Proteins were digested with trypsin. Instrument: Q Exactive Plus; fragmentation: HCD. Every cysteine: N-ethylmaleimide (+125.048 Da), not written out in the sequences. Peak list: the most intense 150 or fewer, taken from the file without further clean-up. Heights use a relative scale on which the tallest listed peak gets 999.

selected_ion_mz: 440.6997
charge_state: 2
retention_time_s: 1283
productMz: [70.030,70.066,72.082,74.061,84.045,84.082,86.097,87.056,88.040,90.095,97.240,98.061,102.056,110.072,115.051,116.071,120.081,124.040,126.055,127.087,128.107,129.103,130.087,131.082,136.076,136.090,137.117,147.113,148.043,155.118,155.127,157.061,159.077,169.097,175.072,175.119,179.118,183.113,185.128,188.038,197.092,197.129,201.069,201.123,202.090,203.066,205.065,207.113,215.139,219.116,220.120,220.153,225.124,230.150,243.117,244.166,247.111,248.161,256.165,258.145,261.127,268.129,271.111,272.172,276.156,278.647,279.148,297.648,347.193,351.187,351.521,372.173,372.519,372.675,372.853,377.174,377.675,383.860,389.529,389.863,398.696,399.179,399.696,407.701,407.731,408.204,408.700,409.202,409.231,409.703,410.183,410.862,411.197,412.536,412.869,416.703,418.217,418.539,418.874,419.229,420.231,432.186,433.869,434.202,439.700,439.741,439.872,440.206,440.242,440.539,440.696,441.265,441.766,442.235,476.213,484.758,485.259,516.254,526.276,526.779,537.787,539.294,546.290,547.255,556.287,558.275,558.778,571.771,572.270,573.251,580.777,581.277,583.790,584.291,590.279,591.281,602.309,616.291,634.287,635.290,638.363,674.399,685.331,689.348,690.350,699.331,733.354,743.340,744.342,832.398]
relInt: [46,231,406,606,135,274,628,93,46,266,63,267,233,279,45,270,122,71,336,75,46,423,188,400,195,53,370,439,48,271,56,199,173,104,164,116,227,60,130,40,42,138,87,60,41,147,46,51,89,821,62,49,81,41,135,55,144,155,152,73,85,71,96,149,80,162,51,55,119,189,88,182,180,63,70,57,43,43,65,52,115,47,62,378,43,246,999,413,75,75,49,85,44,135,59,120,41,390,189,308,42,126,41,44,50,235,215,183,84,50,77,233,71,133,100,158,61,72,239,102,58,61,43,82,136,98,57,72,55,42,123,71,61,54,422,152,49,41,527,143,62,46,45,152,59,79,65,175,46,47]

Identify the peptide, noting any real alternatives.
M[Oxidation]VSACTK (0.99)

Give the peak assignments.
72.082 -> Imm-V; 74.061 -> Imm-T; 84.082 -> Imm-K-NH3; 129.103 -> y1-H2O; 130.087 -> y1-NH3; 147.113 -> y1; 183.113 -> b2-CH4SO; 219.116 -> a2; 220.120 -> a2+i; 230.150 -> y2-H2O; 247.111 -> b2; 248.161 -> y2; 408.700 -> p-CH4SO²⁺; 409.202 -> p-CH4SO²⁺+i; 409.703 -> p-CH4SO²⁺+2i; 432.186 -> p-NH3²⁺; 440.696 -> p²⁺; 476.213 -> y3; 547.255 -> y4; 634.287 -> y5; 635.290 -> y5+i; 733.354 -> y6